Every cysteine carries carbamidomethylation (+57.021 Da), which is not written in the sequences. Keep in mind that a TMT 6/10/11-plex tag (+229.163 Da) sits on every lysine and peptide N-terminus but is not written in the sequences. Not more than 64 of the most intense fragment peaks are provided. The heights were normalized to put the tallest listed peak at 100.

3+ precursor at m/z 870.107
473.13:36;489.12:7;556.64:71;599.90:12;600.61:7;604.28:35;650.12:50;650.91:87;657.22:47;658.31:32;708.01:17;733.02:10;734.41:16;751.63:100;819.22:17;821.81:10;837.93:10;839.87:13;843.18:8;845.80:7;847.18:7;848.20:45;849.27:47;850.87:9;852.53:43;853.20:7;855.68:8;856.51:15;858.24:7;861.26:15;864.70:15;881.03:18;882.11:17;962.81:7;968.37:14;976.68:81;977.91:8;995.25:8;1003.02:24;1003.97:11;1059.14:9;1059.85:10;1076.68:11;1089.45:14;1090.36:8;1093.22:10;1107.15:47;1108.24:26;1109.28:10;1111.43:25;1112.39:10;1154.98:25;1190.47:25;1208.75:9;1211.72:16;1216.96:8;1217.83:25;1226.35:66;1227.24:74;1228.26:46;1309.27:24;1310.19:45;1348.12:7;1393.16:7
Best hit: AMGDEDSGDSDTSPKPSPK 99%
Chemical formula: C100[13C]12H181N24[15N]3O41S | Calculated monoisotopic mass: 2607.2943 Da | Explained intensity: 39% | Bonds covered: 13 of 18 | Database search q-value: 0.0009 | Observed mass: 2607.299 Da | Residues whose order the peaks leave open: M2-G3, G8-D9, P14-K15, P16-S17, P18-K19
Fragment matches:
751.63 y10++
976.68 b15++
657.22 y4
1107.15 b9
848.20 b6
473.13 y2
604.28 b4
1108.24 b9 isotope
1154.98 y18++
1111.43 y6
1003.02 y15++
1309.27 b11
881.03 y13++
708.01 y9++
599.90 y7++
1112.39 y6 isotope
733.02 b5
837.93 y12++
489.12 b3

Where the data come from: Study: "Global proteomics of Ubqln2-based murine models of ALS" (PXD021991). Species listed for the study: Homo sapiens and Mus musculus. Sample details: material: hippocampus; tmt channels: Ubqln2 knockout and wild type littermates mixed; method: TMT10-plex SPS-MS3, Orbitrap Fusion; fraction: 11. The sample was digested using trypsin. How were the ions fragmented? By CID. The fragment scans are low resolution (about ±0.5 m/z).